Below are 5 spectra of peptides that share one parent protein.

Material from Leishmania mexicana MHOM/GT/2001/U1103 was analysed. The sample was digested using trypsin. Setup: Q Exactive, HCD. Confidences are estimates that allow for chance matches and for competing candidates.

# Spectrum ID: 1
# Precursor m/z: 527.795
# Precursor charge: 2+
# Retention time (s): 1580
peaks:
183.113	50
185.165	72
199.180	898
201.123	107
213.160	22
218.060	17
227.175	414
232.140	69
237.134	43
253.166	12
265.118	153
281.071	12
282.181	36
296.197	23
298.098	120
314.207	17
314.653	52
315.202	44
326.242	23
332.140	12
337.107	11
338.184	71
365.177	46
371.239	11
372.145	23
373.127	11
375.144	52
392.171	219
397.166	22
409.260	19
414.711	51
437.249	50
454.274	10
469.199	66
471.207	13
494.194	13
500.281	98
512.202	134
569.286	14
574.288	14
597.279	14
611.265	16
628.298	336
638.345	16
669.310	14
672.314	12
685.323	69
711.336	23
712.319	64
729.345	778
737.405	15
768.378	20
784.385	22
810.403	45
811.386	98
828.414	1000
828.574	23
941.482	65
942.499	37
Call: LIVTVHC[+57.0215]GR (very strong, 99%)
Ions assigned: 828.414 -> y7 | 199.180 -> a2 | 729.345 -> y6 | 227.175 -> b2 | 628.298 -> y5 | 392.171 -> y3 | 265.118 -> y4++ | 512.202 -> y4-NH3 | 298.098 -> internal HC[+57.0215] | 201.123 -> internal VT | 811.386 -> y7-NH3 | 185.165 -> internal IV-CO | 338.184 -> internal TVH | 232.140 -> y2 | 712.319 -> y6-NH3 | 375.144 -> y3-NH3 | 314.653 -> y5++ | 414.711 -> y7++ | 437.249 -> internal VTVH | 183.113 -> internal VT-H2O | 365.177 -> y6++ | 810.403 -> y7-H2O | 237.134 -> internal VH | 326.242 -> b3 | 711.336 -> y6-H2O | 296.197 -> internal IVT-H2O | 213.160 -> internal IV | 397.166 -> internal VHC[+57.0215] | 218.060 -> internal C[+57.0215]G | 314.207 -> internal IVT

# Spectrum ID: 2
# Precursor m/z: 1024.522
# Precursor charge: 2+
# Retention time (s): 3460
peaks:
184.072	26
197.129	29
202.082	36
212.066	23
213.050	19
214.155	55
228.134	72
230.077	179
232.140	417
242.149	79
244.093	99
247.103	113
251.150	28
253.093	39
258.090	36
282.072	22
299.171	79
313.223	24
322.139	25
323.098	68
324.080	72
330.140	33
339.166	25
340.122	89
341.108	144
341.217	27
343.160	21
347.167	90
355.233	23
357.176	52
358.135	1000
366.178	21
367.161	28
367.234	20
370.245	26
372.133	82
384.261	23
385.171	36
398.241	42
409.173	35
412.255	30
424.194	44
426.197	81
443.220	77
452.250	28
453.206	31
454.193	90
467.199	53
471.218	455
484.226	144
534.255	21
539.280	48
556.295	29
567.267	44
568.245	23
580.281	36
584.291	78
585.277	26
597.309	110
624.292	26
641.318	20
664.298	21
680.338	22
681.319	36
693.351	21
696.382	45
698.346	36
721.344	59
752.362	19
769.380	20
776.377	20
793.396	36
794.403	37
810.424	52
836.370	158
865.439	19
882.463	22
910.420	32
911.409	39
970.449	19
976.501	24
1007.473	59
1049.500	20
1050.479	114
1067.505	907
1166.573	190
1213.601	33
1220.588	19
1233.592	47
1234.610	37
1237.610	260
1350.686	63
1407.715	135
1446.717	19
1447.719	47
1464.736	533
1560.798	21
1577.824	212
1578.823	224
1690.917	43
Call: NDQLIGGLAVPC[+57.0215]NVLHDGR (very strong, 99%)
Ions assigned: 358.135 -> b3 | 1067.505 -> y9 | 1464.736 -> y14 | 471.218 -> b4 | 232.140 -> y2 | 1237.610 -> y11 | 1578.823 -> y15 isotope | 1577.824 -> y15 | 1166.573 -> y10 | 230.077 -> b2 | 341.108 -> b3-NH3 | 484.226 -> y4 | 1407.715 -> y13 | 1050.479 -> y9-NH3 | 597.309 -> y5 | 244.093 -> internal DQ | 347.167 -> y3 | 454.193 -> b4-NH3 | 340.122 -> b3-H2O | 372.133 -> internal PC[+57.0215]N | 242.149 -> internal QL | 299.171 -> internal GGLA | 228.134 -> internal IGG | 1350.686 -> y12 | 721.344 -> internal PC[+57.0215]NVLH | 214.155 -> internal QL-CO | 467.199 -> y4-NH3 | 357.176 -> internal DQL | 810.424 -> y7 | 1447.719 -> y14-NH3 | 696.382 -> y6 | 1690.917 -> y16 | 253.093 -> internal HD | 794.403 -> b8-NH3 | 258.090 -> internal PC[+57.0215] | 580.281 -> y5-NH3 | 202.082 -> a2 | 698.346 -> b7 | 793.396 -> y7-NH3 | 681.319 -> b7-NH3 | 330.140 -> a3 | 453.206 -> b4-H2O | 412.255 -> internal QLIG | 197.129 -> internal VP | 251.150 -> internal LH | 341.217 -> internal LIGG | 624.292 -> b6-NH3 | 355.233 -> internal QLI | 212.066 -> b2-H2O | 680.338 -> b7-H2O | 882.463 -> b9 | 1560.798 -> y15-NH3 | 534.255 -> y9++ | 366.178 -> internal LHD | 1049.500 -> y9-H2O | 641.318 -> b6 | 865.439 -> b9-NH3 | 1446.717 -> y14-H2O | 213.050 -> b2-NH3 | 970.449 -> y8

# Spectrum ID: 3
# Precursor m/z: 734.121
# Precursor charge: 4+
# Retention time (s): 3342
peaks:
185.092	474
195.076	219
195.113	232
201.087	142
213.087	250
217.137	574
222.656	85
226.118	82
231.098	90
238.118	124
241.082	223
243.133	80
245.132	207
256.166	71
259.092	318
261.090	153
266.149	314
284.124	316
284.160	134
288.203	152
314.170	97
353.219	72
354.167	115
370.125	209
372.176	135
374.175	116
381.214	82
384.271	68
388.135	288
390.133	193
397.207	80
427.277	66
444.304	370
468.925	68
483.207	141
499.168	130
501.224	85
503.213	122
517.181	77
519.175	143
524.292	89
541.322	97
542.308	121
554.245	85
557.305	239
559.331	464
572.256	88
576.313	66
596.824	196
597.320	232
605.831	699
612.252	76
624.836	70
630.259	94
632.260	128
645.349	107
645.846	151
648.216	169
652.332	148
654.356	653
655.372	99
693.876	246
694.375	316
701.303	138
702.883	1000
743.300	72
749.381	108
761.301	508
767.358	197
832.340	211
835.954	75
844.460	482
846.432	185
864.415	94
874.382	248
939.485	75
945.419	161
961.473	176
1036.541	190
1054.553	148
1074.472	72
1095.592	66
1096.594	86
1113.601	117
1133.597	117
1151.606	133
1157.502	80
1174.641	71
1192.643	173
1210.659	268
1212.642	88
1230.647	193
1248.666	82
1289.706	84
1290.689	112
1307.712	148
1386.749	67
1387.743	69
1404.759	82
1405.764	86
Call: IMEEEELAETAPSVPPPPQTIDDLRR (very strong, 99%)
Ions assigned: 702.883 -> y12++ | 605.831 -> y10++ | 654.356 -> y11++ | 217.137 -> a2 | 761.301 -> b6 | 844.460 -> y15++ | 185.092 -> internal PS | 559.331 -> y4 | 444.304 -> y3 | 259.092 -> internal EE | 694.375 -> y12-NH3++ | 266.149 -> internal PSV-H2O | 388.135 -> internal EEE | 1210.659 -> y10 | 213.087 -> internal ET-H2O | 874.382 -> b7 | 693.876 -> y12-H2O++ | 557.305 -> y9++ | 195.113 -> internal PP | 597.320 -> y10-NH3++ | 241.082 -> internal EE-H2O | 370.125 -> internal EEE-H2O | 245.132 -> b2 | 596.824 -> y10-H2O++ | 390.133 -> internal MEE | 1192.643 -> y10-H2O | 945.419 -> b8 | 261.090 -> internal ME | 645.846 -> y11-NH3++ | 652.332 -> internal PPQTID | 1307.712 -> y11 | 519.175 -> internal MEEE | 201.087 -> internal AE | 372.176 -> internal EEL | 284.160 -> internal PSV | 1151.606 -> y21++ | 632.260 -> b5 | 503.213 -> b4 | 542.308 -> y4-NH3 | 1113.601 -> y9 | 374.175 -> b3 | 354.167 -> internal EEL-H2O | 1290.689 -> y11-NH3 | 645.349 -> y11-H2O++ | 314.170 -> internal ELA | 541.322 -> y4-H2O | 231.098 -> internal ET | 1096.594 -> y9-H2O isotope | 1405.764 -> y12 isotope | 222.656 -> y3++ | 1289.706 -> y11-H2O | 381.214 -> internal PSVP | 226.118 -> internal PQ | 1404.759 -> y12 | 1157.502 -> b10-H2O | 243.133 -> internal EL | 517.181 -> internal EEEE | 835.954 -> y15-NH3++ | 1074.472 -> b9 | 1387.743 -> y12-NH3 | 468.925 -> y12+++ | 1386.749 -> y12-H2O | 1095.592 -> y9-H2O | 427.277 -> y3-NH3

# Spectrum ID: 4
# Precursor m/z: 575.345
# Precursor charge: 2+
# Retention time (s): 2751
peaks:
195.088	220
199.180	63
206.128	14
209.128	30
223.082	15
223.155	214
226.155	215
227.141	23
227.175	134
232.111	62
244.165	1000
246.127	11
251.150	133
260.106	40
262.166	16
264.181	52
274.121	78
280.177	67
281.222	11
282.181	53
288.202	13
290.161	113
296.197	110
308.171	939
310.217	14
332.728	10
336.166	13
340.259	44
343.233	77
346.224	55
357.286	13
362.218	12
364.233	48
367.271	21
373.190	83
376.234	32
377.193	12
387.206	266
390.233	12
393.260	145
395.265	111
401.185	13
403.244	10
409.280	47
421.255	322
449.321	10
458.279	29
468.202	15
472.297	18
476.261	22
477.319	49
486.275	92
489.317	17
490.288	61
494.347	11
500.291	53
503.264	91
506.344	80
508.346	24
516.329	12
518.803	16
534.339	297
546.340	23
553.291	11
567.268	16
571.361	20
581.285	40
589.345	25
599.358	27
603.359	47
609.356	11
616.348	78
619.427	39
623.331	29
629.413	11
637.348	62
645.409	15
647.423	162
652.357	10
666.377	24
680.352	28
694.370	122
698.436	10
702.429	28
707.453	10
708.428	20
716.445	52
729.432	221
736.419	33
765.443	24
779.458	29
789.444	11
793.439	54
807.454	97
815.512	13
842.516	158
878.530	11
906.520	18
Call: LGHILIC[+57.0215]VPK (very strong, 99%)
Ions assigned: 244.165 -> y2 | 308.171 -> b3 | 421.255 -> b4 | 534.339 -> b5 | 387.206 -> internal LIC[+57.0215] | 729.432 -> y6 | 195.088 -> internal GH | 226.155 -> y2-H2O | 223.155 -> internal HI-CO | 647.423 -> b6 | 842.516 -> y7 | 393.260 -> a4 | 227.175 -> internal IL | 251.150 -> internal HI | 290.161 -> b3-H2O | 807.454 -> b7 | 486.275 -> internal LIC[+57.0215]V | 503.264 -> y4 | 373.190 -> internal IC[+57.0215]V | 506.344 -> a5 | 274.121 -> internal IC[+57.0215] | 616.348 -> y5 | 343.233 -> y3 | 280.177 -> a3 | 199.180 -> internal IL-CO | 232.111 -> internal C[+57.0215]V-CO | 490.288 -> y8++ | 500.291 -> internal ILIC[+57.0215] | 477.319 -> internal HILI | 364.233 -> internal HIL | 340.259 -> internal ILI | 260.106 -> internal C[+57.0215]V | 619.427 -> a6 | 779.458 -> a7 | 227.141 -> y2-NH3 | 906.520 -> b8 | 518.803 -> y9++ | 516.329 -> b5-H2O | 629.413 -> b6-H2O | 246.127 -> internal IC[+57.0215]-CO | 878.530 -> a8 | 789.444 -> b7-H2O | 403.244 -> b4-H2O

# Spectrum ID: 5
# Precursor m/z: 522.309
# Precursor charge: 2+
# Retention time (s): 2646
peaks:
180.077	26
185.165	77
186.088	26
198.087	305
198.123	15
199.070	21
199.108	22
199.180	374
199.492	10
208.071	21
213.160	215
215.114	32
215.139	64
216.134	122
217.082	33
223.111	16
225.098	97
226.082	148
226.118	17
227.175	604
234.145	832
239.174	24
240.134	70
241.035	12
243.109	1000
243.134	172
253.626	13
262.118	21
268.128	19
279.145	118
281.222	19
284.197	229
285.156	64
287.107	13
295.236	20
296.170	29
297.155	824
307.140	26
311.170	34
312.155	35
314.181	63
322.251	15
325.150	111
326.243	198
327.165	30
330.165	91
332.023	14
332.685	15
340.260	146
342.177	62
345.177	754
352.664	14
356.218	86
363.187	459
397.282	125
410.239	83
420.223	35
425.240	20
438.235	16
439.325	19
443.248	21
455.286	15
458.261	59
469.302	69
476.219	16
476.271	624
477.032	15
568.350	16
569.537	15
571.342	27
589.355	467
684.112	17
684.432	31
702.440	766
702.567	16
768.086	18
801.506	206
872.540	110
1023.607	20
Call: GNAVLLIESK (very strong, 99%)
Ions assigned: 243.109 -> b3 | 234.145 -> y2 | 702.440 -> y6 | 345.177 -> y3-H2O | 476.271 -> y4 | 227.175 -> internal LL | 589.355 -> y5 | 363.187 -> y3 | 199.180 -> internal LL-CO | 284.197 -> internal AVL | 213.160 -> internal VL | 801.506 -> y7 | 326.243 -> internal VLL | 243.134 -> internal IE | 226.082 -> b3-NH3 | 340.260 -> internal LLI | 397.282 -> internal AVLL | 216.134 -> y2-H2O | 325.150 -> b4-NH3 | 872.540 -> y8 | 225.098 -> b3-H2O | 330.165 -> internal IES | 356.218 -> internal LIE | 185.165 -> internal VL-CO | 469.302 -> internal LLIE | 285.156 -> internal NAV | 215.139 -> internal IE-CO | 314.181 -> a4 | 342.177 -> b4 | 458.261 -> y4-H2O | 312.155 -> internal IES-H2O | 217.082 -> internal ES | 215.114 -> a3 | 684.432 -> y6-H2O | 571.342 -> y5-H2O | 186.088 -> internal NA | 443.248 -> internal LIES | 199.070 -> internal ES-H2O | 439.325 -> internal VLLI | 568.350 -> b6 | 438.235 -> b5-NH3

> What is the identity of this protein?
C2 domain-containing protein (LMXM_14_1440, E9APZ2).

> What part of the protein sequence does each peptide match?
IMEEEELAETAPSVPPPPQTIDDLRR (67-92), LIVTVHCGR (102-110), NDQLIGGLAVPCNVLHDGR (174-192), LGHILICVPK (328-337), GNAVLLIESK (365-374).

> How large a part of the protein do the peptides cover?
Out of 966 residues, 74; that is 8%.